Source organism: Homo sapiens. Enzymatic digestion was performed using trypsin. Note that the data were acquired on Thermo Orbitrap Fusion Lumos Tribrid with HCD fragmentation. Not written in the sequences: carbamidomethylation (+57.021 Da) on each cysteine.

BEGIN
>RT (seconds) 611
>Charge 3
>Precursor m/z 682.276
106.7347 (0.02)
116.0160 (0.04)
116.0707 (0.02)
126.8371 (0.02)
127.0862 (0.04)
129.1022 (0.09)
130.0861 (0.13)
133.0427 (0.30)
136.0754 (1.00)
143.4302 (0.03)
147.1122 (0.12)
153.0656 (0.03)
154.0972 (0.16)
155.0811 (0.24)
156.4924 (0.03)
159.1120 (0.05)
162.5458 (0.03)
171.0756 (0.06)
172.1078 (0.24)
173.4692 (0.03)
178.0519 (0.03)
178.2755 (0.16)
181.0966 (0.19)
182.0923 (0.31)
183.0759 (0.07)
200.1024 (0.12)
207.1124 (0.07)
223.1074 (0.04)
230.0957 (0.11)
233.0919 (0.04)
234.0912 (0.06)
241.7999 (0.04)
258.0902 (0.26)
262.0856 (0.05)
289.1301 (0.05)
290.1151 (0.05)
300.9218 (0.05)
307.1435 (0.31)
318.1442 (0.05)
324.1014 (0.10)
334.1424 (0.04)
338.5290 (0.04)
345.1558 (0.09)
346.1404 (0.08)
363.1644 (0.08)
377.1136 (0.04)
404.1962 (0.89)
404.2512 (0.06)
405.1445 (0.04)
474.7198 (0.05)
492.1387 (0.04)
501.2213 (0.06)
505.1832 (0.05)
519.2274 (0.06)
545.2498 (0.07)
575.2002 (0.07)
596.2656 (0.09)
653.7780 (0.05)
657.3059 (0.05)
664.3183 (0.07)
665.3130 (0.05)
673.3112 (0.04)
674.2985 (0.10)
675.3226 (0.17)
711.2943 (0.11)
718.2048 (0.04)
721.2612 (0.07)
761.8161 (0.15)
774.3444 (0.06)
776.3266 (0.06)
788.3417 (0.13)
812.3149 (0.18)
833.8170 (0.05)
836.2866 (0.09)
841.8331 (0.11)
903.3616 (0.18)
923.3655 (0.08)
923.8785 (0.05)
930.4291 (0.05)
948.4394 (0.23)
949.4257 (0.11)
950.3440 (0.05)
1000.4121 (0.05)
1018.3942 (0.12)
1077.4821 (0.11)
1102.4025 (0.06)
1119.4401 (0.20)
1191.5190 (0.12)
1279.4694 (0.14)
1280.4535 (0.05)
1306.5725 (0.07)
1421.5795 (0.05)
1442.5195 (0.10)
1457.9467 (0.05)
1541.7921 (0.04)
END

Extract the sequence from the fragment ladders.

Taking the precursor at m/z 682.276 with its charge of 3+, we get a neutral mass of 2043.806 Da.

y series, C-terminal residue first, counted from water plus a proton (19.018):
y1 147.1122: +128.0944 = K
y2 307.1435: +160.0313 = C(+57.02)
y3 404.1962: +97.0527 = P
y4 519.2274: +115.0312 = D
y5 675.3226: +156.0952 = R
y7 948.4394: +273.1168 = tentatively C(+57.02) + L/I, or S + W, order unknown
y8 1077.4821: +129.0427 = E
y9 1191.5190: +114.0369 = N
y11 1421.5795: +230.0605 = tentatively D + D
Last y -> MH+ (whole peptide): 623.23 = a gap of unknown composition

Here is the b series, read from the N-terminus and starting from a proton (1.007):
b2 200.1024: +199.0951 = tentatively A + Q, order unknown
b3 363.1644: +163.0620 = Y

The complement of y 1421.5795 lies 261.08 from b 363.1644: tentatively C(+57.02) + T, or M(+15.99) + N, order unknown

Combined: [199.0951 Da]Y[261.08 Da][230.0605 Da]NE[273.1168 Da]RDPCK. These steps give only the mass of each gap.

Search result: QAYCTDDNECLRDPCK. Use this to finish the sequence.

- QA: calculated 199.096, observed 199.0951
- C[Carbamidomethyl]T: calculated 261.078, observed 261.08
- DD: calculated 230.054, observed 230.0605
- C[Carbamidomethyl]L: calculated 273.115, observed 273.1168
Whole peptide: calculated 2043.808 Da, measured 2043.806.

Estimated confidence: 99%
Assignments: y(1) +K 147.11, y(2) +C 307.14, y(3) +P 404.20, y(4) +D 519.23, y(5) +R 675.32, y(7) +CL 948.44, y(7)(2+) 474.72, y(8) +E 1077.48, y(9) +N 1191.52, y(9)(2+) 596.27, y(10)(2+) +D 653.78, y(11) +D 1421.58, y(11)(2+) 711.29, y(12)(2+) +T 761.82, y(13)(2+) +C 841.83, y(14)(2+) +Y 923.37, b(2) +QA 200.10, b(3) +Y 363.16, y(1)-H2O 129.10, y(1)-NH3 130.09, y(2)-NH3 290.12, y(5)-H2O 657.31, y(7)-H2O 930.43, b(2)-H2O 182.09, b(2)-NH3 183.08, b(3)-H2O 345.16, b(3)-NH3 346.14, b(4)-H2O 505.18, b(6)-H2O 721.26, b(7)-H2O 836.29, b(13)-H2O(2+) 812.31, a(2) 172.11, PC-CO internal 230.10, CT-CO internal 234.09, PC internal 258.09, CT internal 262.09, YC internal 324.10, CTD internal 377.11, CTDD internal 492.14, CLRD internal 545.25, imm C(cam) 133.04, imm Y 136.08